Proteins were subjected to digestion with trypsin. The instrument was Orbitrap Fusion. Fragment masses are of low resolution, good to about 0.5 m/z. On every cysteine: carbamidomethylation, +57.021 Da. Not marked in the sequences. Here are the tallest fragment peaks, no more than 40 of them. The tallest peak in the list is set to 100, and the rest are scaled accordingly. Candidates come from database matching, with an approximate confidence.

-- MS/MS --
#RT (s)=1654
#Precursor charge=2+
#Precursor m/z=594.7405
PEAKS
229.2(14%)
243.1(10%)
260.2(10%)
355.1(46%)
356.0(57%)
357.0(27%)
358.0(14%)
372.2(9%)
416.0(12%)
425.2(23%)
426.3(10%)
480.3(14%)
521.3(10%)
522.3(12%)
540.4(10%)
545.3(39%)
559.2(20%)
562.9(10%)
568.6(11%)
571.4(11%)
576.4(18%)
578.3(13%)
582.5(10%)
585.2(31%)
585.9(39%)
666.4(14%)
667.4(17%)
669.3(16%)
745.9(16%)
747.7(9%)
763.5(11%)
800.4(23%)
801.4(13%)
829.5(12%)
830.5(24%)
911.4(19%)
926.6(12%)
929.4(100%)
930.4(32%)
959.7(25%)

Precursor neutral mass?
1187.466 Da, from (m/z − 1.00728) × 2.

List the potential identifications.
1. VCEMFEDMK, 99%

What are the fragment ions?
mz,ion
929.4,y7+
545.3,y8++
585.9,precursor-H2O++
930.4,y7+ isotope
800.4,y6+
911.4,b7+
667.4,b5+
669.3,y5+
801.4,y6+ isotope
522.3,y4+
260.2,b2+ or y2-H2O+

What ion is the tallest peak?
The m/z 929.4 peak is y7+, meaning the last 7 residues (EMFEDMK), charge 1+.

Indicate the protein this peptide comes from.
Citrate synthase (B2M23_17935, A0A1H0MUU0), residues 287 to 295.

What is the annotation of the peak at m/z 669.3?
For m/z 669.3, the assignment is y5+: the last 5 residues (FEDMK), charge 1+.

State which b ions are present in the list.
b5 and b7.